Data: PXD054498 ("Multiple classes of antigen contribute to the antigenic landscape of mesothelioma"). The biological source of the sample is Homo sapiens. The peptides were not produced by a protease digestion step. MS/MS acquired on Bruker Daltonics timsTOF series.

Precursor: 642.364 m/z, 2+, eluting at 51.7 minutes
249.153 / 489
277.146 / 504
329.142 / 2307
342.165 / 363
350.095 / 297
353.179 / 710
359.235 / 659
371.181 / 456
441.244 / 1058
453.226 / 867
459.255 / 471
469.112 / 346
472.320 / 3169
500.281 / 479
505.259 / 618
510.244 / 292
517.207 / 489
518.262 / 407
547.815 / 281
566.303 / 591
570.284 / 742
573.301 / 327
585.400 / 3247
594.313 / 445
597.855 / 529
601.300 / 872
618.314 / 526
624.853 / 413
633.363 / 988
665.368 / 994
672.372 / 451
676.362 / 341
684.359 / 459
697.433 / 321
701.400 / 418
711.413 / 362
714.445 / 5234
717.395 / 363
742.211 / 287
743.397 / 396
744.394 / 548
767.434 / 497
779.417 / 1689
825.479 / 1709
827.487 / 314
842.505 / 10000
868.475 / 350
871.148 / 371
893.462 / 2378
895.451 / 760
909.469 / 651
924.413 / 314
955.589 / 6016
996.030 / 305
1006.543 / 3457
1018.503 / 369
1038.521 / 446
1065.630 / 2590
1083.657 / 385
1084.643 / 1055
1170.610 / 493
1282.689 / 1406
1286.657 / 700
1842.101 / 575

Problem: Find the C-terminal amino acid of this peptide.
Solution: L/I, leucine or isoleucine.

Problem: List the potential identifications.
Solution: AEQLQEIIARL (99%)

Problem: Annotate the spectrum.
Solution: y7 at 842.505; y8 at 955.589; y6 at 714.445; y5 at 585.400; y4 at 472.320; y9-H2O at 1065.630; b3 at 329.142; y7-NH3 at 825.479; p-H2O^2 at 633.363; b5 at 570.284; y3 at 359.235; y9 at 1083.657

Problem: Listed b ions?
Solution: b3 and b5.

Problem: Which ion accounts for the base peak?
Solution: m/z: 842.505 | Ion: y7 | Description: the last 7 residues (QEIIARL), charge 1+

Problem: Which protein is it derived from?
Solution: ATP-dependent RNA helicase DDX54 (DDX54, Q8TDD1), residues 258 to 268.

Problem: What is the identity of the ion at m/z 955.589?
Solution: m/z 955.589 corresponds to y8, i.e. the last 8 residues (LQEIIARL), charge 1+.